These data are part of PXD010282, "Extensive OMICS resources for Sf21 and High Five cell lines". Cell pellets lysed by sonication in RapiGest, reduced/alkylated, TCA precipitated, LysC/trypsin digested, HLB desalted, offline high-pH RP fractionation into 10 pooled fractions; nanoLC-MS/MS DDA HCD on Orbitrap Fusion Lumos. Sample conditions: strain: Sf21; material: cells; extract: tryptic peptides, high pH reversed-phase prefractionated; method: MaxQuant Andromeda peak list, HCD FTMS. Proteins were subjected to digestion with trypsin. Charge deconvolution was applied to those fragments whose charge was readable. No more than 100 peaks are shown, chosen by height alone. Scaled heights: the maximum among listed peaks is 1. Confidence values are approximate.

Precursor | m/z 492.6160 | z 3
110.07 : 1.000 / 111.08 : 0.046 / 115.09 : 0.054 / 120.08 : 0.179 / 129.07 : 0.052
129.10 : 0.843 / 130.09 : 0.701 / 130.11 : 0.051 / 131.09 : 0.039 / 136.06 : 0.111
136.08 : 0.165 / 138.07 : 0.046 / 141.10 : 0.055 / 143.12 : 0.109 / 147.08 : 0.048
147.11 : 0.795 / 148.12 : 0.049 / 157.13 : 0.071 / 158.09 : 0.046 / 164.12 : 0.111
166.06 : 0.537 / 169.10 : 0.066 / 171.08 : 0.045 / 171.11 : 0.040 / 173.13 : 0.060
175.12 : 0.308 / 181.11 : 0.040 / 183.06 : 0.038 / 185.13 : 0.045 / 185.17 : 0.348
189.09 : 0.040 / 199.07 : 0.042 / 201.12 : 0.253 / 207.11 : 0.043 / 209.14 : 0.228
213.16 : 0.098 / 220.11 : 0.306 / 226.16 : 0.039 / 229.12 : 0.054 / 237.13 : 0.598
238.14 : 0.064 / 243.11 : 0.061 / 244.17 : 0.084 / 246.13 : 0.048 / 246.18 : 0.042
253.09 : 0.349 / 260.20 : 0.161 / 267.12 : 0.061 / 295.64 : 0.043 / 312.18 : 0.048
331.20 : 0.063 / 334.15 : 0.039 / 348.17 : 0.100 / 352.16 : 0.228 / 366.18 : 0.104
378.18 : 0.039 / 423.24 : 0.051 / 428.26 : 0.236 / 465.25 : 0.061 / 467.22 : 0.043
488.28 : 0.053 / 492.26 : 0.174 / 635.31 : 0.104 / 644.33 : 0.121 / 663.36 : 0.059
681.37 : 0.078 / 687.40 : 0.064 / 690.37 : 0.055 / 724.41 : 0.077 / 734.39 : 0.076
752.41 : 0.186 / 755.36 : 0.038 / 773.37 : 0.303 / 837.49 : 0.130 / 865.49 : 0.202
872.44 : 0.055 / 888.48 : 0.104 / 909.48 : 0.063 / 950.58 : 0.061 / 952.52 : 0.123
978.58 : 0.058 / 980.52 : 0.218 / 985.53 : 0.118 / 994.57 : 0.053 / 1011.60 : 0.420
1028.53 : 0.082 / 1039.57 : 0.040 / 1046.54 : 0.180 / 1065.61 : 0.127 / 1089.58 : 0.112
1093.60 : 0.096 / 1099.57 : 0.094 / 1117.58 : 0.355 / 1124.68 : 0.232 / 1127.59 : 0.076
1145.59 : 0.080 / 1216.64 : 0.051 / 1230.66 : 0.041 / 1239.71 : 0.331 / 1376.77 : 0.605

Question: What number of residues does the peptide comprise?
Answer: The peptide has 14 residues.

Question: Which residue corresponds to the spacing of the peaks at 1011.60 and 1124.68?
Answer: Measured gap 113.08 versus residue mass 113.08: a match to leucine or isoleucine (L/I).

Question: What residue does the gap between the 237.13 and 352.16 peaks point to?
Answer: With a residue mass of 115.03, aspartate (D) matches the gap of 115.03.

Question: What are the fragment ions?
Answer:
147.11: y1+
260.20: y2+
687.40: y7+
1011.60: y10+
1124.68: y11+
1239.71: y12+
1376.77: y13+
237.13: b2+
352.16: b3+
465.25: b4+
1216.64: b12+
129.10: y1-H2O+
130.09: y1-NH3+
201.12: y4-NH3++
994.57: y10-NH3+
334.15: b3-H2O+
1127.59: b11-H2O+
209.14: a2+
141.10: int. PA-CO
157.13: int. AL-CO
169.10: int. PA
171.08: int. TS-H2O
185.13: int. AL
189.09: int. TS
229.12: int. DL
253.09: int. HD
366.18: int. HDL
110.07: H immonium
111.08: H immonium iso1
130.11: y1-H2O+ iso1
131.09: y1-NH3+ iso1
148.12: y1+ iso1
238.14: b2+ iso1

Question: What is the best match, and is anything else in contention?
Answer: VHDLPARPATSALK [almost certain]